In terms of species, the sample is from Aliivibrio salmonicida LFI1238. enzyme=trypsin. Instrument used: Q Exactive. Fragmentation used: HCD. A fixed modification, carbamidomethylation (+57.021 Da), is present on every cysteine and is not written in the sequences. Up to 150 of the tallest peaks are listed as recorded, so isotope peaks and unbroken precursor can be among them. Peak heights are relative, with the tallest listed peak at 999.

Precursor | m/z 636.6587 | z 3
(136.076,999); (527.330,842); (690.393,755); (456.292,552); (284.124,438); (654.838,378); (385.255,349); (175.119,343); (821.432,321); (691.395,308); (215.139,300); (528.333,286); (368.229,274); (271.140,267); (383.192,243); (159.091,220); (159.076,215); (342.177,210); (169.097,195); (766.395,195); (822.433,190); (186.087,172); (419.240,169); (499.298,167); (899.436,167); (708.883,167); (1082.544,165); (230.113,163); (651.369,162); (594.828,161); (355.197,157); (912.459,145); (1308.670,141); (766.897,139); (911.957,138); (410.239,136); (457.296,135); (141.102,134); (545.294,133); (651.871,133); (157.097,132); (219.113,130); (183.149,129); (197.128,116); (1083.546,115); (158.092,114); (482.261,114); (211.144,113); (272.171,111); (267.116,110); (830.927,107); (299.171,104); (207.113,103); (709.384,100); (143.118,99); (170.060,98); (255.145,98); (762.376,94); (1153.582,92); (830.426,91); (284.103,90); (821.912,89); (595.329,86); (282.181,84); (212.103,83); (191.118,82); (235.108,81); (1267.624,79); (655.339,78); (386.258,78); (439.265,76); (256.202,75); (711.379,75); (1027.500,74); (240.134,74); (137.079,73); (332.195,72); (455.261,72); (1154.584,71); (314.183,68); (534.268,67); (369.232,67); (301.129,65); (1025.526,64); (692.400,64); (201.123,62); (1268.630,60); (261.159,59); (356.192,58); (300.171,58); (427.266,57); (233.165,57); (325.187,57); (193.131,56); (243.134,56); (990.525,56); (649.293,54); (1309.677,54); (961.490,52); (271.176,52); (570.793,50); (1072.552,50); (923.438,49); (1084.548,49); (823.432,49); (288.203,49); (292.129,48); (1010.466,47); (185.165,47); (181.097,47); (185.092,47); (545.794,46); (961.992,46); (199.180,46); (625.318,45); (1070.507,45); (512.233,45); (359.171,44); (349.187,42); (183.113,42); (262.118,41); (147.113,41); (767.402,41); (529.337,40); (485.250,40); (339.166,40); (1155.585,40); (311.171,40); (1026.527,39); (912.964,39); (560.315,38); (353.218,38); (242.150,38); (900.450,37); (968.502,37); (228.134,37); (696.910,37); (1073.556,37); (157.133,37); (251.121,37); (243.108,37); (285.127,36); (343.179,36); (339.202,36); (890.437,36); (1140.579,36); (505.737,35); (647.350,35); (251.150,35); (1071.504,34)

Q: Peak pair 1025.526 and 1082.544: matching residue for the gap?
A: The interval measures 57.018 and matches glycine (G), residue mass 57.021.

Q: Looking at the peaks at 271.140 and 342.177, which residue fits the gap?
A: Gap 71.037: alanine (A), residue mass 71.037.

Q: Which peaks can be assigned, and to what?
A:
y1 +R 175.119
y2 +I 288.203
y3 +P 385.255
y3^2 193.131
y4 +A 456.292
y5 +A 527.330
y6 +Y 690.393
y7 +M 821.432
y8 +F 968.502
y9 +G 1025.526
y10 +G 1082.544
y11 +A 1153.582
y12 +N 1267.624
b2 +GV 157.097
b3 +N 271.140
b4 +A 342.177
b5 +L 455.261
y1-NH3 158.092
y2-NH3 271.176
y3-NH3 368.229
y4-NH3 439.265
b10-NH3 923.438
b11-NH3 1070.507
a4 314.183
a5 427.266
int. AP-CO 141.102
int. AP 169.097
int. PI-CO 183.149
int. NA 186.087
int. YA-CO 207.113
int. PI 211.144
int. YA 235.108
int. AAP 240.134
int. NAG 243.108
int. GGF 262.118
int. API 282.181
int. NAL 299.171
int. LW 300.171
int. WN 301.129
int. AAPI 353.218
int. NALW 485.250
Y immonium 136.076
W immonium 159.091
Y immonium M+1 137.079
b4 M+1 343.179
y3-NH3 M+1 369.232
y3 M+1 386.258
y4 M+1 457.296
y5 M+1 528.333
y5 M+2 529.337
y6 M+1 691.395
y6 M+2 692.400
y7 M+1 822.433
y7 M+2 823.432
y9 M+1 1026.527
b11-NH3 M+1 1071.504
y10 M+1 1083.546
y10 M+2 1084.548
y11 M+1 1154.584
y11 M+2 1155.585
y12 M+1 1268.630

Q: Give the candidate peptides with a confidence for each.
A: GVNALWNAGGFMYAAPIR (confidence 0.99)

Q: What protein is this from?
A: General L-amino acid-binding periplasmic protein (aapJ, B6EHS9), residues 325 to 342.

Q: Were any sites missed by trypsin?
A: Count: 0.

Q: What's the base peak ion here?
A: The ion Y immonium gives the peak at m/z 136.076; it corresponds to the immonium ion of tyrosine.